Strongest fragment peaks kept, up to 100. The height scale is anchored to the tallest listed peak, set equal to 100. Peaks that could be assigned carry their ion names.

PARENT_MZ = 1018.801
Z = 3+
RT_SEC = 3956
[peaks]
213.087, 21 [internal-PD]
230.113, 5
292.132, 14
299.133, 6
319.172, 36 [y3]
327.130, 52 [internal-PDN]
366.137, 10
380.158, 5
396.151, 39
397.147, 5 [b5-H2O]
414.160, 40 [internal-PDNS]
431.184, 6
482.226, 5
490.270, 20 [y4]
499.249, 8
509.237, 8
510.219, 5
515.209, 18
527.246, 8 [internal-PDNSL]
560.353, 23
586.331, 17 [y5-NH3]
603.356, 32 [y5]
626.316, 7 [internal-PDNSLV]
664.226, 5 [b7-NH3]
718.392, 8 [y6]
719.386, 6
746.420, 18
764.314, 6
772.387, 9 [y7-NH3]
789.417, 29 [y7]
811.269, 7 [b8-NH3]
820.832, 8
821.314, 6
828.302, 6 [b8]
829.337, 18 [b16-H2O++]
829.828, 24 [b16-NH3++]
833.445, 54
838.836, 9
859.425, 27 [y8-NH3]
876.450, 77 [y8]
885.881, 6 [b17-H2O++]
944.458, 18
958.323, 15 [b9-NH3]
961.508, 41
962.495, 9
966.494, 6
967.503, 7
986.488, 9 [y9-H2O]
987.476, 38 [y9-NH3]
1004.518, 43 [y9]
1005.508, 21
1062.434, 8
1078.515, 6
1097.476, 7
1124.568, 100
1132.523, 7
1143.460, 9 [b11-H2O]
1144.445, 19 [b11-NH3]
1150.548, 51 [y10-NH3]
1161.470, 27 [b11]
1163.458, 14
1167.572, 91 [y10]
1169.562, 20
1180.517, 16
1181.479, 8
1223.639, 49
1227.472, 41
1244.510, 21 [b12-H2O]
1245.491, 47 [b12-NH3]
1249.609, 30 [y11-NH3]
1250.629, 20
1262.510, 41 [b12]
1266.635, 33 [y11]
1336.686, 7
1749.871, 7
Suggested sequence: QDGGGEHM[Oxidation]FSVTPDNSLVYQSADLK[Carbamyl]GSR [40%]
Precursor neutral mass: 3053.381 Da

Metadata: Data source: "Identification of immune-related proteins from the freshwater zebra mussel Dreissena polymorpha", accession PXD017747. The sample is from Dreissena polymorpha. Cleaved with trypsin. Spectrometer: Q Exactive HF.